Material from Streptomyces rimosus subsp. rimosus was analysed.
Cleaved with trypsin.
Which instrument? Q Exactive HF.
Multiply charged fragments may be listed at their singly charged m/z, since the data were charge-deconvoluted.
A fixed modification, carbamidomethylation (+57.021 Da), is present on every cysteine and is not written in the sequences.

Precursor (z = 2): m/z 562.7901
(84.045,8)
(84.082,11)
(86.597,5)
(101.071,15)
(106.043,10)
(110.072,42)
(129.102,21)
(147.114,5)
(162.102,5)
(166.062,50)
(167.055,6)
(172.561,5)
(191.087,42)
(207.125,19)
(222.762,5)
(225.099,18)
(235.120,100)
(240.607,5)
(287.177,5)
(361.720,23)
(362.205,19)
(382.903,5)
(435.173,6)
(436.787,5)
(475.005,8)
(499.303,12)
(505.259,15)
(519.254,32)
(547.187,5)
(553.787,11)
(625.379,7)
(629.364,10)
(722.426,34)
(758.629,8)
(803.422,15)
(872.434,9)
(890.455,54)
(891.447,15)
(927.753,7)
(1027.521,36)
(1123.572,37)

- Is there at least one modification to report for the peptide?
  None.

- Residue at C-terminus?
  It is lysine (K).

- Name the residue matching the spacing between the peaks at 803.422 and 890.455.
  Spacing 87.033 -> serine (S), residue mass 87.032.

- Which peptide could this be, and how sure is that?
  PHSSSPAVGSAK
Chance of being right: 99%
Next best: -

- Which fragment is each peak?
  84.082 [imm(K-NH3)], 110.072 [imm(H)], 129.102 [y1-H2O], 147.114 [y1], 207.125 [a2], 225.099 [int(HS)], 235.120 [b2], 362.205 [y4], 505.259 [y11-H2O++], 553.787 [prec-H2O++], 629.364 [y7], 803.422 [y9], 890.455 [y10], 1027.521 [y11]

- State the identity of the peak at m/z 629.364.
  The m/z 629.364 peak is y7, meaning the last 7 residues (PAVGSAK), charge 1+.

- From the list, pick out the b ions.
  b2.